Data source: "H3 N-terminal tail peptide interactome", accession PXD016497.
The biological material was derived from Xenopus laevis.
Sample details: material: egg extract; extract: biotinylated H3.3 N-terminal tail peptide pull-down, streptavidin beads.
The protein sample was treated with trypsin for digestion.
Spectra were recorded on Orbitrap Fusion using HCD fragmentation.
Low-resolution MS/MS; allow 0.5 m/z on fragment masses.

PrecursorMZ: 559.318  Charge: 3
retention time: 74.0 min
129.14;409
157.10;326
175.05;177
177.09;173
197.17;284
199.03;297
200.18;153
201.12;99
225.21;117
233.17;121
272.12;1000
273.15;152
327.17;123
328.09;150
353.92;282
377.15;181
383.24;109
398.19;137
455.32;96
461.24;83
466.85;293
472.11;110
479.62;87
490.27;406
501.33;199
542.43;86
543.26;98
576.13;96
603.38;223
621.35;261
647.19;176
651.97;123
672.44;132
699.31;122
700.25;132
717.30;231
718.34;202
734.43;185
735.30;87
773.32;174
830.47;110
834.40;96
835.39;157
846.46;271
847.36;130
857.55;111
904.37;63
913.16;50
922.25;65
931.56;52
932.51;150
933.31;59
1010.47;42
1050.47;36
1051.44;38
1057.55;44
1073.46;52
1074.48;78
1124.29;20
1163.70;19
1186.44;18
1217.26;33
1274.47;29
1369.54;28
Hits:
1) KGTDVPTFINILTTR (confident, 99%)
Mods: none
Elemental formula: C75H126N20O23
Explained intensity: 25%
Bonds covered: 8 of 14
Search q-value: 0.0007
Precursor neutral mass: 1674.932 Da
Residues the ladder does not order: K1-V5, P6-T7
Assigned peaks:
129.14;409 <n/a>
157.10;326 <y1-H2O>
175.05;177 <y1>
177.09;173 <n/a>
197.17;284 <n/a>
199.03;297 <n/a>
200.18;153 <n/a>
201.12;99 <n/a>
225.21;117 <n/a>
233.17;121 <n/a>
272.12;1000 <n/a>
273.15;152 <n/a>
327.17;123 <n/a>
328.09;150 <n/a>
353.92;282 <n/a>
377.15;181 <y3>
383.24;109 <n/a>
398.19;137 <n/a>
455.32;96 <n/a>
461.24;83 <n/a>
466.85;293 <n/a>
472.11;110 <n/a>
479.62;87 <n/a>
490.27;406 <y4>
501.33;199 <b5>
542.43;86 <n/a>
543.26;98 <n/a>
576.13;96 <n/a>
603.38;223 <y5>
621.35;261 <n/a>
647.19;176 <n/a>
651.97;123 <n/a>
672.44;132 <n/a>
699.31;122 <b7>
700.25;132 <n/a>
717.30;231 <y6>
718.34;202 <n/a>
734.43;185 <n/a>
735.30;87 <n/a>
773.32;174 <n/a>
830.47;110 <y7>
834.40;96 <n/a>
835.39;157 <n/a>
846.46;271 <b8>
847.36;130 <b8 13C>
857.55;111 <n/a>
904.37;63 <n/a>
913.16;50 <n/a>
922.25;65 <n/a>
931.56;52 <n/a>
932.51;150 <n/a>
933.31;59 <n/a>
1010.47;42 <n/a>
1050.47;36 <n/a>
1051.44;38 <n/a>
1057.55;44 <n/a>
1073.46;52 <b10>
1074.48;78 <n/a>
1124.29;20 <n/a>
1163.70;19 <n/a>
1186.44;18 <n/a>
1217.26;33 <n/a>
1274.47;29 <n/a>
1369.54;28 <n/a>